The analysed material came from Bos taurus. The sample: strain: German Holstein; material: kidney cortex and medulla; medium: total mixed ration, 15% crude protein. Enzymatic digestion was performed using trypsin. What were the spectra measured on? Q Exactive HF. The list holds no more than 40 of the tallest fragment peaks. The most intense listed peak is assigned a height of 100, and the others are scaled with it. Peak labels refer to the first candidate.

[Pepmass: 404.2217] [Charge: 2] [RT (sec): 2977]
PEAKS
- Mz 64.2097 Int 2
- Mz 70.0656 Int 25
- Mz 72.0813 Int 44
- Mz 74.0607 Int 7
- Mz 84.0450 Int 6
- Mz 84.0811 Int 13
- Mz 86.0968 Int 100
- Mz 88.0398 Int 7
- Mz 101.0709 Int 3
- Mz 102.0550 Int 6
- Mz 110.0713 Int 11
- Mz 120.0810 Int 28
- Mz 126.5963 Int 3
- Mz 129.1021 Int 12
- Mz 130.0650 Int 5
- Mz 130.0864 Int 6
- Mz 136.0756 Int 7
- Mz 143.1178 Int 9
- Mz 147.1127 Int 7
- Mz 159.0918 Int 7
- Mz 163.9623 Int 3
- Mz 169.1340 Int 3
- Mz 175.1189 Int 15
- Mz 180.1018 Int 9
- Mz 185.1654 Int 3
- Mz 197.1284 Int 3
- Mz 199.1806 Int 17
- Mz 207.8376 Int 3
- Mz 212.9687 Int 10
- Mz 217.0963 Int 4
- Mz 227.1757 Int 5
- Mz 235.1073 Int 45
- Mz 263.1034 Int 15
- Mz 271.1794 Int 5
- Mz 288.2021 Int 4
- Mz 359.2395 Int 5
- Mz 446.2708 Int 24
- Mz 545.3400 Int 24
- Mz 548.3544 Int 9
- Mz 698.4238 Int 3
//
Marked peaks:
175.1189,y1
288.2021,y2
359.2395,y3
446.2708,y4
545.3400,y5
263.1034,b2
271.1794,y2-NH3
88.0398,a1
235.1073,a2
72.0813,immonium V
86.0968,immonium L/I
120.0810,immonium F
Likeliest peptide: DFVSALR
Confidence: 99%
Chemical formula: C36H58N10O11; Mass error: +0.2 ppm; Share of listed intensity explained: 61%; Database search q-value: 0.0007; From protein: Brefeldin A-inhibited guanine nucleotide-exchange protein 1 (ARFGEF1, O46382); Protein positions: 776-782; Measured neutral mass: 806.429 Da; Order taken from the database: D1-F2